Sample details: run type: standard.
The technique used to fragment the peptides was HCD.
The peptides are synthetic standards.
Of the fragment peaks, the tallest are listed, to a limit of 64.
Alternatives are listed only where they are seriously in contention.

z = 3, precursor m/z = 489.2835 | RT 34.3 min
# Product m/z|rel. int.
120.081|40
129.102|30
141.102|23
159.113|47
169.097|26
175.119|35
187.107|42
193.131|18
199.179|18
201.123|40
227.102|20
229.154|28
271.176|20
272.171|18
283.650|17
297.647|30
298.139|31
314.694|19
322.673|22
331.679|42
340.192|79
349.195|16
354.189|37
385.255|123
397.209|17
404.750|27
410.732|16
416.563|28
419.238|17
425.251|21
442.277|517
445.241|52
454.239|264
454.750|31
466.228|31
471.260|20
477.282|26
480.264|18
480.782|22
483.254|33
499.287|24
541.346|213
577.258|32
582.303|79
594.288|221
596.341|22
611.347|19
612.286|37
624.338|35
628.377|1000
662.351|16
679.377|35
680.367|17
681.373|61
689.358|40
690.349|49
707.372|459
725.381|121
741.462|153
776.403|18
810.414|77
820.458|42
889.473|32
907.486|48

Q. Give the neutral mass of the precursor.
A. Multiplying (m/z − 1.00728) by 3 gives a neutral mass of 1464.829 Da.

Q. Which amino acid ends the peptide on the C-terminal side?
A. Arginine, written R.

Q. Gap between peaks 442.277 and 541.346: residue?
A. Spacing 99.069 -> valine (V), residue mass 99.068.

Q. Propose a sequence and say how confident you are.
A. EPKEQIISVGPIR [very strong]

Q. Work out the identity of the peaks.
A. 175.119 (y_1), 385.255 (y_3), 193.131 (y_3^2), 442.277 (y_4), 541.346 (y_5), 271.176 (y_5^2), 628.377 (y_6), 314.694 (y_6^2), 741.462 (y_7), 227.102 (b_2), 725.381 (b_6), 425.251 (y_4-NH3), 611.347 (y_6-NH3), 169.097 (b_3-H2O^2), 466.228 (b_4-H2O), 594.288 (b_5-H2O), 297.647 (b_5-H2O^2), 298.139 (b_5-NH3^2), 707.372 (b_6-H2O), 354.189 (b_6-H2O^2), 820.458 (b_7-H2O), 410.732 (b_7-H2O^2), 907.486 (b_8-H2O), 159.113 (internal SV-CO), 187.107 (internal SV), 201.123 (internal IS), 483.254 (internal PKEQ), 499.287 (internal KEQI), 596.341 (internal PKEQI)

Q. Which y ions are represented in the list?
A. y1, y3, y4, y5, y6 and y7.